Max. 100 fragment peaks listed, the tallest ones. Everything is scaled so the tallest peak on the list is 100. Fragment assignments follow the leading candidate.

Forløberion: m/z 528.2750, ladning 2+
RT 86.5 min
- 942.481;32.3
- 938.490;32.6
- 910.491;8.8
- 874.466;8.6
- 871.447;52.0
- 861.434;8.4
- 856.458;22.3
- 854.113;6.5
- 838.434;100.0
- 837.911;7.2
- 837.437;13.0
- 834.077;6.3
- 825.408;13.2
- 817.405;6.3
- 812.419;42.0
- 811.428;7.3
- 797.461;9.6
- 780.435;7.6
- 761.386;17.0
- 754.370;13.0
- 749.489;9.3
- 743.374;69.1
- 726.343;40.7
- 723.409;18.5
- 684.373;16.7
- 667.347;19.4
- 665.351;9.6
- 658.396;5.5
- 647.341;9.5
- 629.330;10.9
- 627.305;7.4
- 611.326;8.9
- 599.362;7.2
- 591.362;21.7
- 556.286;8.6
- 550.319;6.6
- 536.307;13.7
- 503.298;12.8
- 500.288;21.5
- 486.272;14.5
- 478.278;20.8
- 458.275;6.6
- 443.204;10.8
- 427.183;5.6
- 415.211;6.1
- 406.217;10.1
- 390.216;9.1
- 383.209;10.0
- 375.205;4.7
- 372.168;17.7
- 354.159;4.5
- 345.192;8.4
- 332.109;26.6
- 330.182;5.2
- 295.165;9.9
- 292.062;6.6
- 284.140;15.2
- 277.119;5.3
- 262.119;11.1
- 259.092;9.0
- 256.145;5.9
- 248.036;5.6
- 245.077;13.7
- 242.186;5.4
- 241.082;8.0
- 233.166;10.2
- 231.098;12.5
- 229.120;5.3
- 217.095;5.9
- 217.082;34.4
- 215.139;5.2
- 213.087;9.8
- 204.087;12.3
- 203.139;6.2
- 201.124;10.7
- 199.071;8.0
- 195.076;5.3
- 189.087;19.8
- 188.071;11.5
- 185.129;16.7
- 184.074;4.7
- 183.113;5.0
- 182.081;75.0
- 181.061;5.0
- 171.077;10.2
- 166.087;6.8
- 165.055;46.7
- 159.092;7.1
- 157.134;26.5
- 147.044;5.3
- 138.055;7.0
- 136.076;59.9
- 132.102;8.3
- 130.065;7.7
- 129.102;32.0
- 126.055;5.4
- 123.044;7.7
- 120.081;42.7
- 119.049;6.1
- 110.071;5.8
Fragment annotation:
120.08: immonium F
136.08: immonium Y
182.08: y1
231.10: a2
241.08: b2-18
259.09: b2
295.17: y2
375.21: internal-FNL
390.22: internal-KFN
503.30: internal-IKFN
556.29: y4
629.33: b5-18
647.34: b5
667.35: y5-17
684.37: y5
743.37: b6-18
761.39: b6
780.44: y6-17
797.46: y6
856.46: b7-18
874.47: b7
Match: EEIKFNLY
ID confidence: 0.99
Could also be: -
PTMs: none
Formula: C50H74N10O15
Precursor mass error: +1.8 ppm
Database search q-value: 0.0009
Likely also present: LAAYHPWVV/2 at m/z 528.29, with b2 185.13, y4 500.29, y7 871.45, b8 938.49, y8 942.48

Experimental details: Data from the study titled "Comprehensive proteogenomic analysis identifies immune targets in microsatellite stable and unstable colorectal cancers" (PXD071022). Organism(s): Homo sapiens. Frozen tumour tissue was homogenised and lysed in CHAPS. MHC I complexes were immunoprecipitated with W6/32, eluted with acid and peptides desalted on C18 stage tips. Runs used a nanoLC Aurora 25 cm C18 column with a 106 min gradient on an Orbitrap Ascend in DDA mode. Experimental condition: material: primary tumor tissue (large intestine); clinical group: colorectal adenocarcinoma; extract: HLA class I peptides (W6/32 immunoprecipitation). Enzyme field: none; sample not digested. The experiment used Orbitrap Ascend as its mass spectrometer.